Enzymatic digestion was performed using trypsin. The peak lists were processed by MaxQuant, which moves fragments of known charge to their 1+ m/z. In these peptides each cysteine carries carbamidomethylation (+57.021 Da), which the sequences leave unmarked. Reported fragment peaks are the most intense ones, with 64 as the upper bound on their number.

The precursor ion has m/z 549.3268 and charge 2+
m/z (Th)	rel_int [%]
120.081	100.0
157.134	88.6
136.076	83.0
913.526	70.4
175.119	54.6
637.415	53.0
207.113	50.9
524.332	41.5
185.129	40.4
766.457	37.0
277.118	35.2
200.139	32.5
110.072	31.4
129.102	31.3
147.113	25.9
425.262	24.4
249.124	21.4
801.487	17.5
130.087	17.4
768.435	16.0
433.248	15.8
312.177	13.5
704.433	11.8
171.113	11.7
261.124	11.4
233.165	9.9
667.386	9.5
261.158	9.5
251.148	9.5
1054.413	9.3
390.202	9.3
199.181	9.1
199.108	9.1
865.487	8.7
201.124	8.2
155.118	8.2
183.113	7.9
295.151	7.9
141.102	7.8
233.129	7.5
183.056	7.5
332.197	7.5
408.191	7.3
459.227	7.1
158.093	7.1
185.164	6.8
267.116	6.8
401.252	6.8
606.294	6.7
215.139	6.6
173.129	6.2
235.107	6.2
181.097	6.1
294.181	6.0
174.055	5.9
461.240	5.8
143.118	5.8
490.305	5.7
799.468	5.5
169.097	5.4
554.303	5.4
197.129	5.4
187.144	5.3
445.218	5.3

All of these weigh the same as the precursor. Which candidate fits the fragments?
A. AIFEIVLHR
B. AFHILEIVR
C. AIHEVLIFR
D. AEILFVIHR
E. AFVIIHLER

Option A, AIFEIVLHR.

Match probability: 99%
Peak annotations: 120.08 imm F, 157.13 a2+, 913.53 y7+, 175.12 y1+, 637.42 y5+, 524.33 y4+, 185.13 b2+, 766.46 y6+, 277.12 internal FE, 110.07 imm H, 425.26 y3+, 249.12 internal FE-CO, 433.25 a4+, 312.18 y2+, 233.17 internal IF-CO, 261.16 internal IF, 390.20 internal IFE, 295.15 y2-NH3+, 332.20 b3+, 158.09 y1-NH3+, 461.24 b4+